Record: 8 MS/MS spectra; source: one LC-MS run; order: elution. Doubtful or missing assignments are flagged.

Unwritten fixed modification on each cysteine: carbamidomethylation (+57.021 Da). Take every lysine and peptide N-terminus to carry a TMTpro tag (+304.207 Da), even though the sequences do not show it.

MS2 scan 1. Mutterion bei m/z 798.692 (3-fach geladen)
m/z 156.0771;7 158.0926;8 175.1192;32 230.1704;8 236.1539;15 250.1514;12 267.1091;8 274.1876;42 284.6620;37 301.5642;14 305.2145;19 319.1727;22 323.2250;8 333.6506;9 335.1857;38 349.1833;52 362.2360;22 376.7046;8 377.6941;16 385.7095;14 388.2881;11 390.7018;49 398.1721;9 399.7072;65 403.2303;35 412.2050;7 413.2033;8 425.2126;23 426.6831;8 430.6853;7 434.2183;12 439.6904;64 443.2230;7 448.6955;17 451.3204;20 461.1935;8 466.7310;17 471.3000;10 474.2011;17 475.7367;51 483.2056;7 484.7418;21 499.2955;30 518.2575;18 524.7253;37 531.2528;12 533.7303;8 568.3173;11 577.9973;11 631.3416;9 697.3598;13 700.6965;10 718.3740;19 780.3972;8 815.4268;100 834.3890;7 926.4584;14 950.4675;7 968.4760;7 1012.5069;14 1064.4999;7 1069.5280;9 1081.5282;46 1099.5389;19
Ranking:
1. GHS[Phospho]ETSTLSS[Phospho]QPSIDEVR	favoured, 80%
2. GHS[Phospho]ETSTLS[Phospho]SQPSIDEVR	outside chance, 10%
Positional isomers that this scan does not fully resolve.
Fragment assignments (first sequence): 175.1192 -> y(1), 274.1876 -> y(2), 403.2303 -> y(3), 518.2575 -> y(4), 631.3416 -> y(5), 718.3740 -> y(6), 815.4268 -> y(7), 362.2360 -> b(1), 499.2955 -> b(2), 250.1514 -> b(2)^2, 333.6506 -> b(3)^2, 398.1721 -> b(4)^2, 448.6955 -> b(5)^2, 158.0926 -> y(1)-17, 926.4584 -> y(8)-17, 1012.5069 -> y(9)-98, 1099.5389 -> y(10)-98, 568.3173 -> b(3)-98, 284.6620 -> b(3)-98^2, 697.3598 -> b(4)-98, 349.1833 -> b(4)-98^2, 399.7072 -> b(5)-98^2, 439.6904 -> b(5)-18^2, 443.2230 -> b(6)-98^2, 483.2056 -> b(6)-18^2, 533.7303 -> b(7)-18^2, 471.3000 -> a(2), 413.2033 -> int. PSID, 305.2145 -> intact tag

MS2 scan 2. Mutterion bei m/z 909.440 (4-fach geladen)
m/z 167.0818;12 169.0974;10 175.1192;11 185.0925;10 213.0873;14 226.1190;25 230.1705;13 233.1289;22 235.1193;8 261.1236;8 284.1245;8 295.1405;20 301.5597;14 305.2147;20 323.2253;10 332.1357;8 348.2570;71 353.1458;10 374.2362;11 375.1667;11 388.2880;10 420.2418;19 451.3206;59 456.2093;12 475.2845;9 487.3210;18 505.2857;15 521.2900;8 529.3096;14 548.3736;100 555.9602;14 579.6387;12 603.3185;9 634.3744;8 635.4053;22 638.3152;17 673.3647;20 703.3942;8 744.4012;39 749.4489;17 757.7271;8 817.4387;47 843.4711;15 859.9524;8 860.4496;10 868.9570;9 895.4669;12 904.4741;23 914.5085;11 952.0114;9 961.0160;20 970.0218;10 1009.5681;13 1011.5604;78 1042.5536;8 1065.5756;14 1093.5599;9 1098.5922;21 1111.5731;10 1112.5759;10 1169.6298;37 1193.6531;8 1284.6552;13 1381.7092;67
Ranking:
1. T[Phospho]SINSLRS[Phospho]EHTNGAALHPDASPAVAGSPAVSR	outside chance, 30%
2. T[Phospho]SINS[Phospho]LRSEHTNGAALHPDASPAVAGSPAVSR	outside chance, 20%
3. T[Phospho]SINSLRSEHT[Phospho]NGAALHPDASPAVAGSPAVSR	outside chance, 15%
4. TS[Phospho]INSLRS[Phospho]EHTNGAALHPDASPAVAGSPAVSR	outside chance, 5%
Positional isomers that this scan does not fully resolve.
Fragment assignments (first sequence): 175.1192 -> y(1), 529.3096 -> y(5), 673.3647 -> y(7), 744.4012 -> y(8), 843.4711 -> y(9), 914.5085 -> y(10), 1011.5604 -> y(11), 1098.5922 -> y(12), 1169.6298 -> y(13), 1284.6552 -> y(14), 1381.7092 -> y(15), 475.2845 -> b(2)-98, 284.1245 -> int. PDA, 305.2147 -> intact tag

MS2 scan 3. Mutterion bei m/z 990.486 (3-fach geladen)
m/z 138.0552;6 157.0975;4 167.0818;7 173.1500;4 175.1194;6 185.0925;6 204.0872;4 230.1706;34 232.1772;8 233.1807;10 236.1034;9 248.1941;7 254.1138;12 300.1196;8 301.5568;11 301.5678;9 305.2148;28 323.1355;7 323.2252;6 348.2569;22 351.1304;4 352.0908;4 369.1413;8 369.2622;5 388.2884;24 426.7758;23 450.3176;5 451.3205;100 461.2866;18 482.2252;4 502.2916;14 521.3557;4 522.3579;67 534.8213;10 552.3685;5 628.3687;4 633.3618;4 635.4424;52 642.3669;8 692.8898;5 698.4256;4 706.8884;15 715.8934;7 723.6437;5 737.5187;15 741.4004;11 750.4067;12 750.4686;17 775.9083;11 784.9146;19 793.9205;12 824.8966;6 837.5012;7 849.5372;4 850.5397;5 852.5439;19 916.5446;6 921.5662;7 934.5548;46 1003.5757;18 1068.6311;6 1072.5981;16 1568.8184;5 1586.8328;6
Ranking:
1. KDS[Phospho]FSQESSPSS[Phospho]PSDLAK	secure, 98%
Calculated mass: 2968.4290 Da
Backbone bonds with an ion: 8 of 17
Fragment assignments: 451.3205 -> y(1), 522.3579 -> y(2), 635.4424 -> y(3), 750.4686 -> y(4), 837.5012 -> y(5), 934.5548 -> y(6), 737.5187 -> b(1), 369.2622 -> b(1)^2, 852.5439 -> b(2), 426.7758 -> b(2)^2, 916.5446 -> y(6)-18, 1003.5757 -> y(7)-98, 502.2916 -> y(7)-98^2, 921.5662 -> b(3)-98, 461.2866 -> b(3)-98^2, 1068.6311 -> b(4)-98, 534.8213 -> b(4)-98^2, 642.3669 -> b(6)-98^2, 706.8884 -> b(7)-98^2, 750.4067 -> b(8)-98^2, 1586.8328 -> b(9)-98, 793.9205 -> b(9)-98^2, 157.0975 -> int. SP-28, 167.0818 -> int. SP-18, 185.0925 -> int. SP, 300.1196 -> int. PSD, 352.0908 -> int. PSS[Phospho], 305.2148 -> intact tag

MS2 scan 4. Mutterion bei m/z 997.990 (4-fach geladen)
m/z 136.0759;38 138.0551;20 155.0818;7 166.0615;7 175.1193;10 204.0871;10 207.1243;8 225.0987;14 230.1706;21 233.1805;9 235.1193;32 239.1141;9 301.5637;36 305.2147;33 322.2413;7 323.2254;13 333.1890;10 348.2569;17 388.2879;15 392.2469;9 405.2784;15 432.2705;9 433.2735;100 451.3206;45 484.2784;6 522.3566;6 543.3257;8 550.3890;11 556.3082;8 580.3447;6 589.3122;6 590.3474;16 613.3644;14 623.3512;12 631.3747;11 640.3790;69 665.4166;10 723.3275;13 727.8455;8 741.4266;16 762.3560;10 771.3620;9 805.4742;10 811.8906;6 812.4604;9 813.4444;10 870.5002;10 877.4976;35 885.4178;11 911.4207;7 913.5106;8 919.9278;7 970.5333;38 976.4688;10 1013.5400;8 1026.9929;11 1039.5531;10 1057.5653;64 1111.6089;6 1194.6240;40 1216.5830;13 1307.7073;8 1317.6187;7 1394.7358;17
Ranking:
1. QPT[Phospho]AEGSGSDTHSVESLTAQNLSLHSGTATPPLTGR	favoured, 80%
2. QPTAEGS[Phospho]GSDTHSVESLTAQNLSLHSGTATPPLTGR	outside chance, 15%
Positional isomers that this scan does not fully resolve.
Fragment assignments (first sequence): 175.1193 -> y(1), 333.1890 -> y(3), 543.3257 -> y(5), 640.3790 -> y(6), 741.4266 -> y(7), 812.4604 -> y(8), 913.5106 -> y(9), 970.5333 -> y(10), 1057.5653 -> y(11), 1194.6240 -> y(12), 1307.7073 -> y(13), 1394.7358 -> y(14), 433.2735 -> b(1), 911.4207 -> b(5), 623.3512 -> y(6)-17, 1039.5531 -> y(11)-18, 613.3644 -> b(3)-98, 813.4444 -> b(5)-98, 1216.5830 -> b(10)-98, 1317.6187 -> b(11)-98, 727.8455 -> b(12)-98^2, 771.3620 -> b(13)-98^2, 885.4178 -> b(15)-98^2, 405.2784 -> a(1), 225.0987 -> int. HS, 239.1141 -> int. TH, 305.2147 -> intact tag

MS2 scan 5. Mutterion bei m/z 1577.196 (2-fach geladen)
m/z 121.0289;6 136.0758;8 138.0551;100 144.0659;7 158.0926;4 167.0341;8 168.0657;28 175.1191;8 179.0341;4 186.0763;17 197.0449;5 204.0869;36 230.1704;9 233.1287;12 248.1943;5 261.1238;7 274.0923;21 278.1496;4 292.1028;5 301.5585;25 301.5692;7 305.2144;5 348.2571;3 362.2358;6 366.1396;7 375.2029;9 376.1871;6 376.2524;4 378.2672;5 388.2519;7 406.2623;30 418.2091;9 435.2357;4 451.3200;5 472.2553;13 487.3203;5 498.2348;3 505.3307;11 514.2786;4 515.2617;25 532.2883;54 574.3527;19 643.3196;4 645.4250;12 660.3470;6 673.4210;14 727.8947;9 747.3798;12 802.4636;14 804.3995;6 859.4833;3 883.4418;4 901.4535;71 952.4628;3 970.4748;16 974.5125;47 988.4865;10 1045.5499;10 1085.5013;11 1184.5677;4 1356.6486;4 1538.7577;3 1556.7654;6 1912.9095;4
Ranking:
1. TVS[Phospho]VEGDAPGSDLSTAVDS[Phospho]PGSQPPYR	probable, 90%
Calculated mass: 3152.3913 Da
Backbone bonds with an ion: 9 of 26
Fragment assignments: 175.1191 -> y(1), 435.2357 -> y(3), 532.2883 -> y(4), 660.3470 -> y(5), 747.3798 -> y(6), 804.3995 -> y(7), 901.4535 -> y(8), 406.2623 -> b(1), 505.3307 -> b(2), 158.0926 -> y(1)-17, 418.2091 -> y(3)-17, 514.2786 -> y(4)-18, 515.2617 -> y(4)-17, 643.3196 -> y(5)-17, 883.4418 -> y(8)-18, 970.4748 -> y(9)-98, 1085.5013 -> y(10)-98, 1184.5677 -> y(11)-98, 1356.6486 -> y(13)-98, 1556.7654 -> y(15)-98, 1912.9095 -> y(19)-98, 487.3203 -> b(2)-18, 574.3527 -> b(3)-98, 673.4210 -> b(4)-98, 802.4636 -> b(5)-98, 859.4833 -> b(6)-98, 974.5125 -> b(7)-98, 1045.5499 -> b(8)-98, 378.2672 -> a(1), 233.1287 -> int. PY-28, 261.1238 -> int. PY, 366.1396 -> int. VS[Phospho]V, 136.0758 -> imm(Y), 305.2144 -> intact tag

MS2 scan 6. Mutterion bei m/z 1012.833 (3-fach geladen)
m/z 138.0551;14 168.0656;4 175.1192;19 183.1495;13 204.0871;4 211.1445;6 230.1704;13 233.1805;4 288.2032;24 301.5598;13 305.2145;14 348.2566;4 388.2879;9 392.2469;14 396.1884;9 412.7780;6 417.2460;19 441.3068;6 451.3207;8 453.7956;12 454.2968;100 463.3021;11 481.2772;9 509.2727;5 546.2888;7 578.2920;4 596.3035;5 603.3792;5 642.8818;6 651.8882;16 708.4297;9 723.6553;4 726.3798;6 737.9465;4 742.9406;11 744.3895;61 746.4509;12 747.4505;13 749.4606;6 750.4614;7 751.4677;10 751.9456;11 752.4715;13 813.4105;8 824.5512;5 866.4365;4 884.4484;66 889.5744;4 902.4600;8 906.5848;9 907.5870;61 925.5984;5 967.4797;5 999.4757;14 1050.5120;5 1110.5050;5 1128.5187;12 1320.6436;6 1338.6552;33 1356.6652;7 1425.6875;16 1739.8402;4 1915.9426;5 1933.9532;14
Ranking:
1. SKT[Phospho]PPSNLSPIEDAS[Phospho]PTEELR	secure, 98%
Calculated mass: 3035.4751 Da
Backbone bonds with an ion: 7 of 20
Fragment assignments: 175.1192 -> y(1), 288.2032 -> y(2), 417.2460 -> y(3), 546.2888 -> y(4), 744.3895 -> y(6), 392.2469 -> b(1), 824.5512 -> b(2), 412.7780 -> b(2)^2, 726.3798 -> y(6)-18, 813.4105 -> y(7)-98, 884.4484 -> y(8)-98, 999.4757 -> y(9)-98, 1128.5187 -> y(10)-98, 1338.6552 -> y(12)-98, 1425.6875 -> y(13)-98, 1739.8402 -> y(16)-98, 1933.9532 -> y(18)-98, 967.4797 -> y(18)-98^2, 907.5870 -> b(3)-98, 454.2968 -> b(3)-98^2, 651.8882 -> b(7)-98^2, 708.4297 -> b(8)-98^2, 751.9456 -> b(9)-98^2, 183.1495 -> int. PI-28, 211.1445 -> int. PI, 396.1884 -> int. PPSN, 509.2727 -> int. PPSNL, 596.3035 -> int. PPSNLS, 305.2145 -> intact tag

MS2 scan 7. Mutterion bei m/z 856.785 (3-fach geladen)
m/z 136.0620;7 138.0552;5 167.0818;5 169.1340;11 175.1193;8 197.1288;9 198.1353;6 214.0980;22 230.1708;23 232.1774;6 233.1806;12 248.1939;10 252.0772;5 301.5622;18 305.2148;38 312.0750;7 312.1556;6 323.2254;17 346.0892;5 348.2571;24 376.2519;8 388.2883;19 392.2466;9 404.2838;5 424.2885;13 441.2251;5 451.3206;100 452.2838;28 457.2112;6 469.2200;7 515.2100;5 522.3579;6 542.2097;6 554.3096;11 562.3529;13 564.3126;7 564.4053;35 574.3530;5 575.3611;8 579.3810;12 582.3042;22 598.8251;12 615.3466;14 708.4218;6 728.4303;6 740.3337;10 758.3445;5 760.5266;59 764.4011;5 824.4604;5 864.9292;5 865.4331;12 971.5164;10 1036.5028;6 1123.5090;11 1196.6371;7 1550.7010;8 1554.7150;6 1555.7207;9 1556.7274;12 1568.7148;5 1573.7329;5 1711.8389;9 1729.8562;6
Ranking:
1. FYLQDRS[Phospho]PSQSDPVLK	probable, 95%
Calculated mass: 2567.3282 Da
Backbone bonds with an ion: 8 of 15
Fragment assignments: 451.3206 -> y(1), 564.4053 -> y(2), 760.5266 -> y(4), 452.2838 -> b(1), 615.3466 -> b(2), 728.4303 -> b(3), 971.5164 -> b(5), 564.3126 -> b(6)^2, 1196.6371 -> b(7)-98, 598.8251 -> b(7)-98^2, 424.2885 -> a(1), 312.1556 -> int. DPV, 515.2100 -> int. PSQSD, 305.2148 -> intact tag

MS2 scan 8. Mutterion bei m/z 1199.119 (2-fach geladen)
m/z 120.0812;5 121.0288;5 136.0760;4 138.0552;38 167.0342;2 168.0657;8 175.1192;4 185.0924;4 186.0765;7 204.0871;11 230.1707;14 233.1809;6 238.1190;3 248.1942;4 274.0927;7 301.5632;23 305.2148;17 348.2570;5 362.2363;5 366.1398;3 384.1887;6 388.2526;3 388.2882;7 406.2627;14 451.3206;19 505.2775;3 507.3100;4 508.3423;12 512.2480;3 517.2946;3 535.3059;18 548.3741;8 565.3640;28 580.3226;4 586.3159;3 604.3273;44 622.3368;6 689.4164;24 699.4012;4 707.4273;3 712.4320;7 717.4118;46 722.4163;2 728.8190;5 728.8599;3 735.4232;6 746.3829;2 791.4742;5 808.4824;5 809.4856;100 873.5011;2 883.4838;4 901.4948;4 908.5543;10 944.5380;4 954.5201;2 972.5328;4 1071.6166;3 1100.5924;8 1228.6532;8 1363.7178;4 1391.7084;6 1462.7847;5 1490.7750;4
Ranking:
1. TESLPS[Phospho]AQQYVPFGGK	probable, 95%
Calculated mass: 2396.2274 Da
Backbone bonds with an ion: 11 of 15
Fragment assignments: 451.3206 -> y(1), 508.3423 -> y(2), 565.3640 -> y(3), 712.4320 -> y(4), 809.4856 -> y(5), 908.5543 -> y(6), 1071.6166 -> y(7), 406.2627 -> b(1), 535.3059 -> b(2), 622.3368 -> b(3), 735.4232 -> b(4), 517.2946 -> b(2)-18, 604.3273 -> b(3)-18, 717.4118 -> b(4)-18, 901.4948 -> b(6)-98, 972.5328 -> b(7)-98, 1100.5924 -> b(8)-98, 1228.6532 -> b(9)-98, 1391.7084 -> b(10)-98, 1490.7750 -> b(11)-98, 507.3100 -> a(2), 707.4273 -> a(4), 120.0812 -> imm(F), 136.0760 -> imm(Y), 305.2148 -> intact tag

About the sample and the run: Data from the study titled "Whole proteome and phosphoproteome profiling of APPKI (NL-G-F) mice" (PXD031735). Species sampled: Mus musculus. Experimental condition: material: brain. Cleavage enzyme: trypsin. Mass spectrometer Q Exactive HF, fragmentation HCD.